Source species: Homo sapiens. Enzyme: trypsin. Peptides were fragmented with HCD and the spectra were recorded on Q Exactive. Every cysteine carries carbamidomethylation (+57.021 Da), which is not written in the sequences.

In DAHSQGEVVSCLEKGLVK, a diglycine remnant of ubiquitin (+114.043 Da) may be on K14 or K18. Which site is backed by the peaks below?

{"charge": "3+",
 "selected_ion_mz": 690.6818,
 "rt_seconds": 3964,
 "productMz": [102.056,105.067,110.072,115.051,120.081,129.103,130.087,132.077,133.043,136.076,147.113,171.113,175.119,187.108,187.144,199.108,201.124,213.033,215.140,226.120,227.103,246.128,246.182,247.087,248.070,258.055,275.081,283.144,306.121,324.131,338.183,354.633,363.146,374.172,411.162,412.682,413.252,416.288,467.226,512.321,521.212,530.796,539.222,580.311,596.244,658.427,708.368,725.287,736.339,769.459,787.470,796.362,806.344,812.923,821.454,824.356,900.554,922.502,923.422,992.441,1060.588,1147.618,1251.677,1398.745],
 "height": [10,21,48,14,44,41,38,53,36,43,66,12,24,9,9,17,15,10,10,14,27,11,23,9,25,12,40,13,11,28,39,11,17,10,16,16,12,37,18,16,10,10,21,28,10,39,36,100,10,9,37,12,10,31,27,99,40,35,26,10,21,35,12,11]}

Position of the modification: K14. Written out: DAHSQGEVVSCLEK[+114.0429]GLVK. ion(s): y1 at 147.113, y2 at 246.182 and y4 at 416.288 | fits: K14 | does not fit: K18.

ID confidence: 0.99
Identified fragments:
b7 725.287
b8 824.356
y1 147.113
imm H 110.072
y1-18 129.103
y7 900.554
y5 658.427
y1-17 130.087
y4 416.288
y6 787.470
imm C(cam) 133.043
y9 1147.618
b3 324.131
b9 923.422
int. SC 248.070
y2 246.182
y8 1060.588
b5 539.222
b7^2 363.146
int. K[+114.0429]GLV 512.321
b4 411.162
b8^2 412.682
int. K[+114.0429]GL 413.252
int. GL 171.113
a8 796.362
b3-18 306.121
b7-17^2 354.633
b8-18 806.344
b5-18 521.212
b10-18 992.441
imm E 102.056
b6 596.244
y8^2 530.796
y6-18 769.459
int. VS 187.108